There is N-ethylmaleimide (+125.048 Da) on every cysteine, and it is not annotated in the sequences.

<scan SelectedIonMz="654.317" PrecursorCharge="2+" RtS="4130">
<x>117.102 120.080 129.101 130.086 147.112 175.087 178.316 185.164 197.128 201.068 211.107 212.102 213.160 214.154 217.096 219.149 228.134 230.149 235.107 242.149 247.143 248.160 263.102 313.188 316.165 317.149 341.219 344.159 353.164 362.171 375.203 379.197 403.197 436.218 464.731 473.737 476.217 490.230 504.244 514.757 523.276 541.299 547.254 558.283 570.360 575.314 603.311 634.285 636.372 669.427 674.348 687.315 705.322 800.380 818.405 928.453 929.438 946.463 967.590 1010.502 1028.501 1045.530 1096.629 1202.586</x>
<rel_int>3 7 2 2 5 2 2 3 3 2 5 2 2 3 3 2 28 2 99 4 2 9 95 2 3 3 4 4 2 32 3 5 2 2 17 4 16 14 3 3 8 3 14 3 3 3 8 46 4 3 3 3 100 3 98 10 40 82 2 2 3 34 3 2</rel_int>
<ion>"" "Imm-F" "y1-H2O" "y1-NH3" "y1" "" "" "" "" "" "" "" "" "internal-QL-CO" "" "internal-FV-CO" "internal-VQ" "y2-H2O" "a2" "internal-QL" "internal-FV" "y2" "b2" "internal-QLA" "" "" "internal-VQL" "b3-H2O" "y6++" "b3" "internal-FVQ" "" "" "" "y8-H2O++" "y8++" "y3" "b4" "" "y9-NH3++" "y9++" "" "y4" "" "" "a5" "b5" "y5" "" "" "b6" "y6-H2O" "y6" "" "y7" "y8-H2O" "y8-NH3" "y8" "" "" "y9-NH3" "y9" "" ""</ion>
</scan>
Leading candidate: DFVQLASACTK (confident, 99%)
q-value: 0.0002
Order taken from the database: D1-F2

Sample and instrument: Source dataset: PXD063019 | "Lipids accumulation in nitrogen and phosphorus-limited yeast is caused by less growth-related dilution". Organisms in this study: Yarrowia lipolytica and Rhodotorula toruloides. Cleavage enzyme: trypsin. Fragment ions were generated by HCD.